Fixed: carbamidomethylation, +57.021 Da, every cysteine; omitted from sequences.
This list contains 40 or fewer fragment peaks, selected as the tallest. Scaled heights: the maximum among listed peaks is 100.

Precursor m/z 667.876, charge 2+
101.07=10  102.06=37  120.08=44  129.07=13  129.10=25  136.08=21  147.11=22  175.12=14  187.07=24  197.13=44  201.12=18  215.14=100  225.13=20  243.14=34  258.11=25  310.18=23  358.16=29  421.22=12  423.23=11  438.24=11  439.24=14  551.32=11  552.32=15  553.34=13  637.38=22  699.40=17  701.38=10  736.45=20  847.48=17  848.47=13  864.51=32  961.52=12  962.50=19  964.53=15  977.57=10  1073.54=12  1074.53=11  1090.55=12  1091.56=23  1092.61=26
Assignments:
175.12	y1 +R
423.23	y3 +FT
637.38	y5 +TL
736.45	y6 +V
864.51	y7 +Q
977.57	y8 +I
1092.61	y9 +D
243.14	b2 +LE
358.16	b3 +D
310.18	y5-H2O 2+
847.48	y7-NH3
225.13	b2-H2O
215.14	a2
201.12	int(VT)
101.07	imm Q
102.06	imm E
120.08	imm F
Proposed sequence: LEDIQVTLFTR
Chance of being right: 0.99
Molecular formula: C60H99N15O19; Matched intensity: 54%; Protein match: Bifunctional glutamate/proline--tRNA ligase (EPRS1, P07814); Precursor neutral mass: 1333.737 Da

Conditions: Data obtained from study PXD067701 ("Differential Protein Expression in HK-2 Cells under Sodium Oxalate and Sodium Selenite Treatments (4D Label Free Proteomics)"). The specimen is from Homo sapiens. The sample: strain: HK-2; material: cells. The digest was prepared with trypsin. For these measurements the instrument was Q Exactive and fragmentation was done by HCD.